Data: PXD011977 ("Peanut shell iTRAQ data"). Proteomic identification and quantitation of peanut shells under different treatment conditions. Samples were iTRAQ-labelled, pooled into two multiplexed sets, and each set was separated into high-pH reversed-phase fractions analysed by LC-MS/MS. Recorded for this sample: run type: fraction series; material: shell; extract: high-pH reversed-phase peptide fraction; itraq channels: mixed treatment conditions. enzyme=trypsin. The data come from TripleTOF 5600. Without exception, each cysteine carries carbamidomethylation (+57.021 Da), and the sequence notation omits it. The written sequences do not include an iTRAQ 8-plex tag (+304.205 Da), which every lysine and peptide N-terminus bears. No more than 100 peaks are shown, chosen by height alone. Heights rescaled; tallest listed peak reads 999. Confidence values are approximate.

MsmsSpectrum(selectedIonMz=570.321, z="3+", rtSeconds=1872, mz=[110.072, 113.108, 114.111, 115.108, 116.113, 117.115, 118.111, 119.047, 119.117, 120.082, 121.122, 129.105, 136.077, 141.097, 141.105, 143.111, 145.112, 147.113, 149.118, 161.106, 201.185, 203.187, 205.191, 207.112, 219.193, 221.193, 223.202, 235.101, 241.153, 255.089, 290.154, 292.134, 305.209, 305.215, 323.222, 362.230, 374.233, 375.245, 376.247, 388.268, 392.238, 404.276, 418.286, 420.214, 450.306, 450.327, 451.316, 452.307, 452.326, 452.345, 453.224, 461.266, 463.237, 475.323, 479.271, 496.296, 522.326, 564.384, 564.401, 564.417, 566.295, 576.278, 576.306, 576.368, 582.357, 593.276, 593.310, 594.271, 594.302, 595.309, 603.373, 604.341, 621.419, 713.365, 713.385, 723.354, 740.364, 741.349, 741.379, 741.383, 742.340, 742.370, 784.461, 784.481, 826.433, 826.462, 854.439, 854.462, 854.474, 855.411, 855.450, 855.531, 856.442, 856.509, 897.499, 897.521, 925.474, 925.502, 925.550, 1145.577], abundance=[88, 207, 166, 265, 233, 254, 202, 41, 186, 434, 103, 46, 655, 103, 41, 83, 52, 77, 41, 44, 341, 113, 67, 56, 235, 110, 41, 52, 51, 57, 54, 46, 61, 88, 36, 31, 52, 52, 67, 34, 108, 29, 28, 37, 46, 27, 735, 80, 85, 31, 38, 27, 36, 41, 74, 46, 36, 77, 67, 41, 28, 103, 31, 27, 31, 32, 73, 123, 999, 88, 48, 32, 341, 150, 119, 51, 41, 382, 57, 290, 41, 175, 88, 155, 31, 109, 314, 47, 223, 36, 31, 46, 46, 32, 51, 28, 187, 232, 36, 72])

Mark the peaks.
ion	m/z
tag reporter	113.108
tag reporter	114.111
tag reporter	115.108
tag reporter	116.113
tag reporter	117.115
tag reporter	118.111
tag reporter	119.117
tag reporter	121.122
imm(Y)	136.077
b1	392.238
y1	451.316
b2-H2O	461.266
b2	479.271
y2	564.401
b3	594.302
b3 isotope	595.309
y3	621.419
b4-H2O	723.354
b4	741.379
y4	784.481
a5	826.462
b5	854.462
y5	855.531
a6	897.499
b6	925.502
b8	1145.577

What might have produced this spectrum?
SSDFLAYGIK 99%

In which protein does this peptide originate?
Lipoxygenase (Ahy_B09g095305, A0A444XDE6), residues 266 to 275; the same sequence is also encoded elsewhere (other genes: 3).

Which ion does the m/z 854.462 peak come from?
m/z 854.462 is due to b5, that is, the first 5 residues (SSDFL), charge 1+.

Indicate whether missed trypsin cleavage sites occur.
Missed sites: 0.

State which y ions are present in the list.
y1, y2, y3, y4 and y5.